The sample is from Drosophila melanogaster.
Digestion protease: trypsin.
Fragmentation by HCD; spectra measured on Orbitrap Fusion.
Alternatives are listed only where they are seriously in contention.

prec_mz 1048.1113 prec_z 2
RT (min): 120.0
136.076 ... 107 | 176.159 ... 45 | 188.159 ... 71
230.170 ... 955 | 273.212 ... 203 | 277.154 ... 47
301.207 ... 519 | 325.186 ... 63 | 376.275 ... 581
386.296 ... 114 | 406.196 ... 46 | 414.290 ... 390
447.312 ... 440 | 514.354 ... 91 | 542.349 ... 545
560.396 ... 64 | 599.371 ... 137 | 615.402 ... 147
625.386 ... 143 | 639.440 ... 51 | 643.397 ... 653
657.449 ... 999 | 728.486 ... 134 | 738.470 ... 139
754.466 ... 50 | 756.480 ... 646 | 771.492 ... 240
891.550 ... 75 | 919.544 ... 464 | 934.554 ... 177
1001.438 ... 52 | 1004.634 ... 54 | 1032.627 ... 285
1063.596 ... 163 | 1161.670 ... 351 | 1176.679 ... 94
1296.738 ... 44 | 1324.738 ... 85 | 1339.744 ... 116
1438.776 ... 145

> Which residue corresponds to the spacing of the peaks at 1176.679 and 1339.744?
The observed gap, 163.065, agrees with the residue mass of tyrosine (Y), 163.063.

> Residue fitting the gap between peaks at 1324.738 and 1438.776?
Here the gap is 114.038, a match for asparagine (N) with its residue mass of 114.043.

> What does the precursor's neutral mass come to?
Taking the proton mass 1.00728 off the m/z and then multiplying by 2 gives 2094.208 Da.

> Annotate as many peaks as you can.
136.076: immonium Y
230.170: whole tag
273.212: a1
277.154: internal IY
301.207: b1
325.186: internal NPL
376.275: y1
386.296: a2
406.196: internal YLE
414.290: b2
447.312: y2
514.354: a3
542.349: b3
560.396: y3
615.402: a4
625.386: b4-H2O
639.440: y4-H2O
643.397: b4
657.449: y4
728.486: a5
738.470: b5-H2O
754.466: y5-NH3
756.480: b5
771.492: y5
891.550: a6
919.544: b6
934.554: y6
1004.634: a7
1032.627: b7
1063.596: y7
1161.670: b8
1176.679: y8
1296.738: a9
1324.738: b9
1339.744: y9
1438.776: b10

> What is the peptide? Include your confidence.
(tmt)-ALQTIYLEYNPLAK(tmt), probability 99%